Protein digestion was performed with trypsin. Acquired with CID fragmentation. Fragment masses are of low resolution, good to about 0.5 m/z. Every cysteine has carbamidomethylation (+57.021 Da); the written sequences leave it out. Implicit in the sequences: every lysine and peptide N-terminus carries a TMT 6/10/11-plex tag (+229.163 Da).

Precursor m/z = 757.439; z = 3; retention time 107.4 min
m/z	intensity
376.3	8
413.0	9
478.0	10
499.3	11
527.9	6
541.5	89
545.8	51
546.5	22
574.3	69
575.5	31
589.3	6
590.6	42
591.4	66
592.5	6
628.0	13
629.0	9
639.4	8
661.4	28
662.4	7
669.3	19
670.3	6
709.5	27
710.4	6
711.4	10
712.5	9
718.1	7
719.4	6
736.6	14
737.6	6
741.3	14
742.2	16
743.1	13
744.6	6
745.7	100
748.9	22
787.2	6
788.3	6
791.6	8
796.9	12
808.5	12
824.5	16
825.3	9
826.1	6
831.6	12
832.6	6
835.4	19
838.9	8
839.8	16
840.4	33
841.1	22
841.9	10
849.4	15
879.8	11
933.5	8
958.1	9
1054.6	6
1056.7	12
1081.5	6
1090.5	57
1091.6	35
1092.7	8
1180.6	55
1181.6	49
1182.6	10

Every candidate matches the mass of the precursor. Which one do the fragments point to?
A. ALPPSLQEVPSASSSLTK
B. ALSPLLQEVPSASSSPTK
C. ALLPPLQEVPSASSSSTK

The answer is B. The b and y ion matches total 5 for A, 11 for B and 5 for C.

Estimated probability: 0.99
Peak labels:
376.3 y1
541.5 b8++
545.8 y9++
574.3 y3
591.4 b9++
639.4 b10++
661.4 y4
662.4 y4 iso1
709.5 b12-H2O++
711.4 b5
824.5 b6
835.4 y6
849.4 b15++
1081.5 b8
1090.5 y9
1091.6 y9 iso1
1180.6 b9
1181.6 b9 iso1